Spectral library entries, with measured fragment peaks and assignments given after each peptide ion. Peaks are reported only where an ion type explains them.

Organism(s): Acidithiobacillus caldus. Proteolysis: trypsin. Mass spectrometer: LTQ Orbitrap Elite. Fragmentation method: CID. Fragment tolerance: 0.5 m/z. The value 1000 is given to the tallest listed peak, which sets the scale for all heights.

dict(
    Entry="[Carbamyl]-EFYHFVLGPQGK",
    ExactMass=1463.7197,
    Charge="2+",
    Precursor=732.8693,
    productMz=[320.13,429.24,468.30,486.27,491.77,573.32,592.23,599.39,620.29,646.95,698.45,699.40,723.47,767.33,845.50,846.52,866.41,867.35,979.53,980.59,982.59,983.57,1036.55,1133.58],
    abundance=[157,172,160,808,490,251,98,516,281,656,671,196,1000,336,747,155,483,100,570,132,637,131,169,135],
    label=["b2","y4","y5-H2O","y5","y9^2","y10^2","a4","y6","b4","y11^2","y7","y7 M+1","precursor-H2O^2","b5","y8","y8 M+1","b6","b6 M+1","b7","b7 M+1","y9","y9 M+1","b8","b9"]
)
Probability: 85%